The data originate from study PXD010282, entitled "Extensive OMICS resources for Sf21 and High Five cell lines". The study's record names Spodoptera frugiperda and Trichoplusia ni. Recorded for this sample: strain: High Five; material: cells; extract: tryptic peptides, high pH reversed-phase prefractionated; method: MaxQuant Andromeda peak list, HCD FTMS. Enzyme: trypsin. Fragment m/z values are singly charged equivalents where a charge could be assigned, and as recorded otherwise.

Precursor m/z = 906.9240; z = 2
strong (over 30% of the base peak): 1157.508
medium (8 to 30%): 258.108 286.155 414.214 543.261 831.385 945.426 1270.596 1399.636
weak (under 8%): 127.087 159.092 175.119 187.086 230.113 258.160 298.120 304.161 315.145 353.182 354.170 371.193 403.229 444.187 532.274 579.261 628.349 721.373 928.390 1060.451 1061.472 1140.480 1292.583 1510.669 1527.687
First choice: VWQELPDNPSDEVER - 99%
Elemental formula: C78H117N21O29; Calculated mass: 1811.8326 Da; Error: +0.5 ppm; Intensity explained: 95%; Backbone bonds with an ion: 11 of 14; Protein match: Uncharacterized protein LOC113505133 isoform X6 (LOC113505133, A0A7E5WT69); Residues: 1221-1235; Order not shown by the fragments: V1-W2, P9-D11
Assignments: y10+ 1157.508, y8+ 945.426, y12+ 1399.636, y7+ 831.385, y11+ 1270.596, b2+ 286.155, b4+ 543.261, b3+ 414.214, internal QE 258.108, y4+ 532.274, internal WQE 444.187, imm W 159.092, internal QEL 371.193, internal WQ 315.145, a2+ 258.160, y1+ 175.119, y13-NH3+ 1510.669, y13+ 1527.687, y10-NH3+ 1140.480, y9+ 1060.451, internal QEL-H2O 353.182, y8-NH3+ 928.390, y3+ 403.229, internal QE-CO 230.113, y10++ 579.261, y2+ 304.161